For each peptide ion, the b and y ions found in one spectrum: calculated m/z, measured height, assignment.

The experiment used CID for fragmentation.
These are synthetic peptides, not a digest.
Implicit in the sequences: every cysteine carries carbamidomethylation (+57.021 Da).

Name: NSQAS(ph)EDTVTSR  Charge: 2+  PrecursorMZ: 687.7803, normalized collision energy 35
202.082 ... 20 b2; 262.151 ... 120 y2; 330.141 ... 110 b3; 363.199 ... 1000 y3; 401.178 ... 140 b4; 462.267 ... 170 y4; 563.315 ... 180 y5; 587.243 ... 150 y10^2
630.759 ... 340 y11^2; 678.342 ... 500 y6; 697.219 ... 20 b6; 807.384 ... 90 y7; 812.246 ... 90 b7; 913.294 ... 50 b8; 974.383 ... 220 y8; 1012.362 ... 90 b9
1045.420 ... 200 y9; 1113.410 ... 20 b10

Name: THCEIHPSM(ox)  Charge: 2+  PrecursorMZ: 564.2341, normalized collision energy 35
166.053 ... 60 y1; 239.114 ... 540 b2; 253.085 ... 110 y2; 350.138 ... 940 y3; 399.145 ... 110 b3; 438.195 ... 10 b7^2; 481.711 ... 140 b8^2; 487.197 ... 150 y4
513.710 ... 320 y8^2; 528.187 ... 190 b4; 600.281 ... 170 y5; 641.271 ... 220 b5; 729.324 ... 110 y6; 778.330 ... 890 b6; 875.383 ... 10 b7; 889.354 ... 1000 y7
962.415 ... 50 b8

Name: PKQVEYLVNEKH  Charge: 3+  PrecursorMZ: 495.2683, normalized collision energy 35
156.077 ... 260 y1; 226.155 ... 205 b2; 227.145 ... 55 b4^2; 264.132 ... 41 y4^2; 284.172 ... 96 y2; 291.666 ... 27 b5^2; 313.666 ... 178 y5^2; 354.214 ... 110 b3
370.208 ... 123 y6^2; 373.198 ... 110 b6^2; 413.214 ... 178 y3; 429.740 ... 192 b7^2; 451.740 ... 438 y7^2; 453.282 ... 219 b4; 479.274 ... 370 b8^2; 516.261 ... 82 y8^2
527.257 ... 603 y4; 536.295 ... 205 b9^2; 565.796 ... 301 y9^2; 582.325 ... 192 b5; 600.817 ... 137 b10^2; 626.326 ... 548 y5; 629.825 ... 1000 y10^2; 664.864 ... 425 b11^2
693.872 ... 356 y11^2; 739.410 ... 110 y6; 745.388 ... 164 b6; 858.472 ... 219 b7; 902.473 ... 55 y7; 957.540 ... 96 b8; 1031.516 ... 27 y8; 1200.626 ... 68 b10